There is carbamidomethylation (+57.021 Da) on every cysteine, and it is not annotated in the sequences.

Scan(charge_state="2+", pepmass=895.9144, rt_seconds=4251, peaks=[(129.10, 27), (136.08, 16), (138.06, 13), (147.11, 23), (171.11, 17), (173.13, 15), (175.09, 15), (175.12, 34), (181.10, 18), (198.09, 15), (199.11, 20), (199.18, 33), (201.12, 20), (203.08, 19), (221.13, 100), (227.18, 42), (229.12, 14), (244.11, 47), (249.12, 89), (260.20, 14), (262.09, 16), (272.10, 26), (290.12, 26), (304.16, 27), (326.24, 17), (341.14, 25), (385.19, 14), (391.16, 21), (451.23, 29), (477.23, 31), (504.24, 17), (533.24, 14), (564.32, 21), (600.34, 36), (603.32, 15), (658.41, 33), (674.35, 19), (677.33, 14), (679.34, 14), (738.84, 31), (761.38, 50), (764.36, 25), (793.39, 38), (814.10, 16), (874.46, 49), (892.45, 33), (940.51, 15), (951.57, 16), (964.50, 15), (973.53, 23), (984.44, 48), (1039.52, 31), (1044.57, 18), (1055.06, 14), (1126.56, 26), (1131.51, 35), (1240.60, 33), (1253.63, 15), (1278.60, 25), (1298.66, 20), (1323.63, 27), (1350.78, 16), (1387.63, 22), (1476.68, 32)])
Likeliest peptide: GWAPTFFGYSAQ[+0.9840]GLCK, high
Mods: deamidation on Q12; Elemental formula: C84H115N19O23S; Calculated mass: 1789.8134 Da; Mass error: +0.5 ppm; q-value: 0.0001; Neutral mass: 1789.814 Da; Stretches of unproven order: G1-W2, P4-F6, G8-Y9, A11-C15
Annotated peaks:
y1-H2O: 129.10
Imm-Y: 136.08
y1: 147.11
b2: 244.11
y2-NH3: 290.12
y6: 677.33
y13++: 738.84
y7: 764.36
y9: 984.44
y10: 1131.51
y13: 1476.68

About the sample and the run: The sample originates from Psylliodes chrysocephalus. The proteins underwent trypsin digestion. For these measurements the instrument was Q Exactive and fragmentation was done by HCD.